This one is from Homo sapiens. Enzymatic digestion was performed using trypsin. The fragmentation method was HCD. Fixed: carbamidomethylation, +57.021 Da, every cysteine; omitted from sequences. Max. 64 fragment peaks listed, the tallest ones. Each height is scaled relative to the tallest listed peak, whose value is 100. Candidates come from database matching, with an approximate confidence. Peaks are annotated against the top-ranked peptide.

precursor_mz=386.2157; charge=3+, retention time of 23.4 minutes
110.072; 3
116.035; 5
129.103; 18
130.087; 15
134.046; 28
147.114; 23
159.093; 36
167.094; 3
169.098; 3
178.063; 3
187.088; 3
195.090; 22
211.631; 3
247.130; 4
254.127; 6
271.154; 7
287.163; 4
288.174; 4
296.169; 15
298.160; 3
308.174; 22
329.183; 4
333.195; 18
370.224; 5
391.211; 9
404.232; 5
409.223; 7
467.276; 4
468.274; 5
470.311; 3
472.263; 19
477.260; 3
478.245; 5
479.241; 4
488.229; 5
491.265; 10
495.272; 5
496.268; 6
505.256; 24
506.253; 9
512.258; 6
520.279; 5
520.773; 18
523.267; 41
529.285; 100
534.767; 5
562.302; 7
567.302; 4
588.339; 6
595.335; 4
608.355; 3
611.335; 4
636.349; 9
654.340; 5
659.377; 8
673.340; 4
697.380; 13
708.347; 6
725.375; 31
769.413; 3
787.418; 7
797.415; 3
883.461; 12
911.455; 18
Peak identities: 147.11 [y1+ +K] | 333.20 [y2+ +W] | 404.23 [y3+ +A] | 491.27 [y4+ +S] | 562.30 [y5+ +A] | 787.42 [y7+ +PQ] | 472.26 [y8++ +R] | 529.29 [y9++ +N] | 370.22 [b3+ +VNR] | 467.28 [b4+ +P] | 595.34 [b5+ +Q] | 129.10 [y1-H2O+] | 130.09 [y1-NH3+] | 673.34 [y6-NH3+] | 769.41 [y7-H2O+] | 520.28 [y9-H2O++] | 520.77 [y9-NH3++] | 271.15 [int(NR)] | 496.27 [int(NRPQ)] | 159.09 [imm. W]
Peptide call: VNRPQASAWK, probability 99%
Mods: none
Molecular formula: C51H81N17O14
Precursor mass error: +9.0 ppm
Protein match: Chromodomain-helicase-DNA-binding protein 8 (CHD8, Q9HCK8)
Protein positions: 788-797
Organism: Homo sapiens
Precursor neutral mass: 1155.625 Da
Residues the ladder does not order: none